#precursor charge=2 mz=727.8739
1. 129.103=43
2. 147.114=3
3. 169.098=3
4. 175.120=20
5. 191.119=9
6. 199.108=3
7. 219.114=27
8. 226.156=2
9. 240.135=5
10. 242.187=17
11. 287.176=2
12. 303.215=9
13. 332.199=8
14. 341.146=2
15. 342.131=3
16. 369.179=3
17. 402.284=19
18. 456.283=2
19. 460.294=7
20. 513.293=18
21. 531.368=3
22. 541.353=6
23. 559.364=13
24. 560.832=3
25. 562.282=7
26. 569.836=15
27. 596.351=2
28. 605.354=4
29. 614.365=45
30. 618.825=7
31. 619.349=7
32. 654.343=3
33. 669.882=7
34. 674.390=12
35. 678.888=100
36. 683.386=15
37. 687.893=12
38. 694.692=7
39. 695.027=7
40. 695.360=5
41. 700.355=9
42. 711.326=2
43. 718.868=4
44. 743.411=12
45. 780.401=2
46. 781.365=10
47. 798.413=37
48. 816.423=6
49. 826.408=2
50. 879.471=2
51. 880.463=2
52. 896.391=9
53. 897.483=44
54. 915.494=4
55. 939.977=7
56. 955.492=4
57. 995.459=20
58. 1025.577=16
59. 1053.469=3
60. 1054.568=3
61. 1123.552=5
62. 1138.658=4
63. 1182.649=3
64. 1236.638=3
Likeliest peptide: FALKVDS[+79.9663]PDVKR, very strong, 99%
Modified residues: phosphorylation on S7
Elemental formula: C62H104N17O21P
Theoretical neutral mass: 1453.7330 Da
Mass error: +0.1 ppm
Explained intensity: 78%
Neutral mass: 1453.733 Da
Order not fixed by the main ion series: P8-D9
Peaks accounted for: 175.120 (y_1); 303.215 (y_2); 402.284 (y_3); 614.365 (y_5); 781.365 (y_6); 896.391 (y_7); 995.459 (y_8); 1123.552 (y_9); 562.282 (y_9(2+)); 1236.638 (y_10); 618.825 (y_10(2+)); 654.343 (y_11(2+)); 219.114 (b_2); 332.199 (b_3); 460.294 (b_4); 559.364 (b_5); 674.390 (b_6); 1053.469 (b_9); 596.351 (y_5-H2O); 683.386 (y_6-H3PO4); 798.413 (y_7-H3PO4); 897.483 (y_8-H3PO4); 1025.577 (y_9-H3PO4); 513.293 (y_9-H3PO4(2+)); 1138.658 (y_10-H3PO4); 569.836 (y_10-H3PO4(2+)); 605.354 (y_11-H3PO4(2+)); 541.353 (b_5-H2O); 743.411 (b_7-H3PO4); 955.492 (b_9-H3PO4); 1054.568 (b_10-H3PO4); 1182.649 (b_11-H3PO4); 191.119 (a_2); 531.368 (a_5); 678.888 (prec-H3PO4(2+)); 718.868 (prec-H2O(2+)); 242.187 (internal LK); 456.283 (internal LKVD)

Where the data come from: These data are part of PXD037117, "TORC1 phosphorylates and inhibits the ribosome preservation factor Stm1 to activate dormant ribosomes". Species in the dataset: Saccharomyces cerevisiae and Homo sapiens. Sample conditions: extract: phosphopeptides (Fe(III)-IMAC enrichment). Instrument used: Orbitrap Fusion Lumos.